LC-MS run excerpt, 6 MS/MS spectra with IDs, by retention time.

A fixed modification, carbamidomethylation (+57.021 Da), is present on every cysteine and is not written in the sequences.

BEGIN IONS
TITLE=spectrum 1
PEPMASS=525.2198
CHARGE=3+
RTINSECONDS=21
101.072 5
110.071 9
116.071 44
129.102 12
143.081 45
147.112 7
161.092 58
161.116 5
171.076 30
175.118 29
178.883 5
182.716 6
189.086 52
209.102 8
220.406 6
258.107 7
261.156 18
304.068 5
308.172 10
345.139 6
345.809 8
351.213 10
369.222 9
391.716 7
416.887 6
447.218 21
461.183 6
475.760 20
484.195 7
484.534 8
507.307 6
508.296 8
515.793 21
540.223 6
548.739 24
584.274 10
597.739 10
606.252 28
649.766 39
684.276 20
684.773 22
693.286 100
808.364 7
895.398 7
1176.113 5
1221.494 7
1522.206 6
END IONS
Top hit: STSSDNSSSHHGENK (0.99)
Modifications: none; Theoretical neutral mass: 1572.6401 Da; Share of listed intensity explained: 62%; Species: Homo sapiens
Explained peaks:
immonium H 110.07
y1-H2O 129.10
y1 147.11
a2 161.09
b2-H2O 171.08
b2 189.09
b3-H2O 258.11
y2 261.16
b4-H2O 345.14
y4 447.22
y10-NH3++ 540.22
y10++ 548.74
y5 584.27
y11-NH3++ 597.74
y11++ 606.25
y12++ 649.77
y13-H2O++ 684.28
y13-NH3++ 684.77
y13++ 693.29
y7 808.36
y8 895.40

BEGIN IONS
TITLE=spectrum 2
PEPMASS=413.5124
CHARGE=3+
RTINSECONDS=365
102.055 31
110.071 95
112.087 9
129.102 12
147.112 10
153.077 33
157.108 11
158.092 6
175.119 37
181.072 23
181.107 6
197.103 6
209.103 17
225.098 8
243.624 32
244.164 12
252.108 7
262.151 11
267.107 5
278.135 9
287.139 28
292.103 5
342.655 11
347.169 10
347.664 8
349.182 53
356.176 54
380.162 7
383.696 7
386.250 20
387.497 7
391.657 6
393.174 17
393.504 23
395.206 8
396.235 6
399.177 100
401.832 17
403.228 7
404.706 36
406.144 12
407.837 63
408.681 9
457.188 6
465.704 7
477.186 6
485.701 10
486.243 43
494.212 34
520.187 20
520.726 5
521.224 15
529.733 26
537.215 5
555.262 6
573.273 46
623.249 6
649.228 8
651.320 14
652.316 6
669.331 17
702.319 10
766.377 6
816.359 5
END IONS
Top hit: [Carbamyl]-HAGNNESHSSR (0.99)
Modifications: carbamylation on the N-terminus; Theoretical neutral mass: 1237.5184 Da; Share of listed intensity explained: 62%; Species: Homo sapiens
Explained peaks:
immonium E 102.06
immonium H 110.07
immonium R-NH3 112.09
a1 153.08
y1-H2O 157.11
y1-NH3 158.09
y1 175.12
b1 181.07
int. SH-CO 197.10
int. SH 225.10
y4++ 243.62
b2 252.11
y2 262.15
y5-H2O++ 278.14
y5++ 287.14
y6-H2O++ 342.66
y3 349.18
b4-NH3 406.14
p-NH3+++ 407.84
y7++ 408.68
y8-NH3++ 457.19
y8++ 465.70
y9-NH3++ 485.70
y4 486.24
y9++ 494.21
b5-NH3 520.19
y10-H2O++ 520.73
y10-NH3++ 521.22
y10++ 529.73
b5 537.22
y5-H2O 555.26
y5 573.27
b6-NH3 649.23
y6 702.32
y7 816.36

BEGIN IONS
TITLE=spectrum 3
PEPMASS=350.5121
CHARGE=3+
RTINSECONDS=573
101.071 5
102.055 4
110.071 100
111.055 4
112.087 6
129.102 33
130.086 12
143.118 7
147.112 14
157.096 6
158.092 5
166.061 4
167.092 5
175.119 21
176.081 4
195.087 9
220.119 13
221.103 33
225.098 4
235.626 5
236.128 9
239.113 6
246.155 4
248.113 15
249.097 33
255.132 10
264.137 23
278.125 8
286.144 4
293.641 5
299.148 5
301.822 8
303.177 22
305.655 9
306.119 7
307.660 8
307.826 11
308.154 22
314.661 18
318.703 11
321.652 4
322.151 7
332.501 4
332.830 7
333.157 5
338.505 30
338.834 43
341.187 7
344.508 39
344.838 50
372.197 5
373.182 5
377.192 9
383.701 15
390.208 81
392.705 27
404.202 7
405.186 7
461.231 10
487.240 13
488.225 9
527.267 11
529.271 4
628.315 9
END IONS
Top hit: QHGVTHSGAR (0.99)
Modifications: none; Theoretical neutral mass: 1048.5162 Da; Share of listed intensity explained: 70%; Species: Homo sapiens
Explained peaks:
a1 101.07
immonium H 110.07
immonium R-NH3 112.09
int. GV-CO 129.10
int. GV 157.10
y1-NH3 158.09
int. HG-CO 167.09
y1 175.12
int. HG 195.09
int. TH-H2O 221.10
int. HS 225.10
int. TH 239.11
y2 246.16
b2-H2O 248.11
b2-NH3 249.10
y5-H2O++ 255.13
y5++ 264.14
y3 303.18
y6-H2O++ 305.66
b3-NH3 306.12
y9+++ 307.83
y6++ 314.66
b6-NH3++ 322.15
p-H2O+++ 344.51
p-NH3+++ 344.84
y4-H2O 372.20
y4-NH3 373.18
y8-H2O++ 383.70
y4 390.21
y8++ 392.71
b4-H2O 404.20
b4-NH3 405.19
y9++ 461.23
y5 527.27
y6 628.32

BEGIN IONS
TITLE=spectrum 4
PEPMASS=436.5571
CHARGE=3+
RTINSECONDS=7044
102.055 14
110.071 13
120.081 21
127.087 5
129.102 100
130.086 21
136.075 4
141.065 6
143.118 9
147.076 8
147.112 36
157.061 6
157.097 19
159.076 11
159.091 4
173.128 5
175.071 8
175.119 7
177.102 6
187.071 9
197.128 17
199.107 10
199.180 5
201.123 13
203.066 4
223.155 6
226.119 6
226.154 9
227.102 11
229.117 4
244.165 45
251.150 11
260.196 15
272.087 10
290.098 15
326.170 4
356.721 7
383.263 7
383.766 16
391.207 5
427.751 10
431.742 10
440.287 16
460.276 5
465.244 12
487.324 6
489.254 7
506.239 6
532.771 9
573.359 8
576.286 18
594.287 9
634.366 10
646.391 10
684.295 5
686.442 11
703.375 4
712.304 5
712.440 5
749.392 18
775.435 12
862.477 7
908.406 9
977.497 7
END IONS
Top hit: [Carbamyl]-ISSDLDGHPVPK (0.99)
Modifications: carbamylation on the N-terminus; Theoretical neutral mass: 1306.6517 Da; Share of listed intensity explained: 59%; Species: Homo sapiens
Explained peaks:
immonium H 110.07
a1 129.10
y1-NH3 130.09
int. SS-CO 147.08
y1 147.11
int. SS-H2O 157.06
b1 157.10
int. SS 175.07
int. PV 197.13
int. DL-CO 201.12
int. SD 203.07
b2-H2O 226.12
y2-H2O 226.15
int. DL 229.12
y2 244.17
int. SSD-H2O 272.09
int. SSD 290.10
int. GHPV 391.21
y8++ 431.74
y4 440.29
y9++ 489.25
y10++ 532.77
y11++ 576.29
y6 634.37
y7 749.39
y8 862.48
y9 977.50

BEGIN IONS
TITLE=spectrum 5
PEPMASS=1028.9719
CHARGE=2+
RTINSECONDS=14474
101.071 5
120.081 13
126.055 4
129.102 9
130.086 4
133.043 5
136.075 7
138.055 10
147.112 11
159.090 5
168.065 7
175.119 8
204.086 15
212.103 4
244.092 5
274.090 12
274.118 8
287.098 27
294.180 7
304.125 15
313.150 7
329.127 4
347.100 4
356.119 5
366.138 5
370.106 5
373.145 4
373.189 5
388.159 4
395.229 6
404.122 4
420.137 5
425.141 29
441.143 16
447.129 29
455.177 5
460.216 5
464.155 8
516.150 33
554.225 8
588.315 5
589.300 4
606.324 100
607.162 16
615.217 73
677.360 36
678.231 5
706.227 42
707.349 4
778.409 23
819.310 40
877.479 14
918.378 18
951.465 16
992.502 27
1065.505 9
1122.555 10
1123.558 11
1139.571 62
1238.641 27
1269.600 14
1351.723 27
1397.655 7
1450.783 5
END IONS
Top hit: [Carbamyl]-GADCCVLVFDVTAPNTFK (0.99)
Modifications: carbamylation on the N-terminus; Theoretical neutral mass: 2055.9394 Da; Share of listed intensity explained: 63%; Species: Homo sapiens
Explained peaks:
immonium F 120.08
y1-H2O 129.10
y1-NH3 130.09
immonium C(cam) 133.04
y1 147.11
int. PN 212.10
b3 287.10
y2 294.18
int. PNT 313.15
int. ADC 347.10
int. CVL 373.19
y3 395.23
int. CCV 420.14
b4 447.13
int. PNTF 460.22
y5-H2O 588.32
y5-NH3 589.30
y5 606.32
b5 607.16
y6 677.36
a6 678.23
b6 706.23
y7 778.41
b7 819.31
y8 877.48
b8 918.38
y9 992.50
y10-NH3 1122.56
y10-NH3 isotope 1123.56
y10 1139.57
y11 1238.64
y12 1351.72
y13 1450.78

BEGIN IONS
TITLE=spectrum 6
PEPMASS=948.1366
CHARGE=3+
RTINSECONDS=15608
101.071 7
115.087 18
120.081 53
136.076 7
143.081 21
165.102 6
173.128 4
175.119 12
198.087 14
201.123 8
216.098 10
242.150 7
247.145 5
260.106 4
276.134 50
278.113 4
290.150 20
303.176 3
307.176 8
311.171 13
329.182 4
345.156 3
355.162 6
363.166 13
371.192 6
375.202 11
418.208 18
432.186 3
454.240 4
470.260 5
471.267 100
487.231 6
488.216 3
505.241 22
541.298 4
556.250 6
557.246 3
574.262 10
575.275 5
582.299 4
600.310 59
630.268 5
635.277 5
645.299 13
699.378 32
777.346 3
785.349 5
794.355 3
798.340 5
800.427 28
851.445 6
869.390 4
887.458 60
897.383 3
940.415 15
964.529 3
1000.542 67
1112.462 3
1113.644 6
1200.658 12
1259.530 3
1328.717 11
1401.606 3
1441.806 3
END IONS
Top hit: [Carbamyl]-VFQSSANYAENFIQSIISTVEPAQR (0.99)
Modifications: carbamylation on the N-terminus; Theoretical neutral mass: 2841.3933 Da; Share of listed intensity explained: 87%; Species: Homo sapiens
Explained peaks:
immonium Q 101.07
a1 115.09
immonium F 120.08
immonium Y 136.08
b1 143.08
int. SI-CO 173.13
y1 175.12
int. QS-H2O 198.09
int. SI 201.12
int. QS 216.10
int. IQ 242.15
int. FQ 276.13
int. NY 278.11
b2 290.15
y2 303.18
int. IQS-H2O 311.17
int. IQS 329.18
int. FQS-H2O 345.16
int. FQS 363.17
int. NFI 375.20
b3 418.21
y4-NH3 454.24
y4 471.27
b4-H2O 487.23
b4-NH3 488.22
b4 505.24
b5-H2O 574.26
y5-H2O 582.30
y5 600.31
b6-H2O 645.30
y6 699.38
b7 777.35
y7 800.43
y8 887.46
b8 940.42
y9 1000.54
y11 1200.66
y12 1328.72
b12 1401.61
y13 1441.81

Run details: The analysed material came from Homo sapiens. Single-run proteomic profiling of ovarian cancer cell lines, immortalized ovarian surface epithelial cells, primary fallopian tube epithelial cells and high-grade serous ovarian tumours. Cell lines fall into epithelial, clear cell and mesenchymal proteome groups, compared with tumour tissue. Sample details: material: cell line; strain: 59M. Proteolysis: trypsin. Fragmentation used: HCD.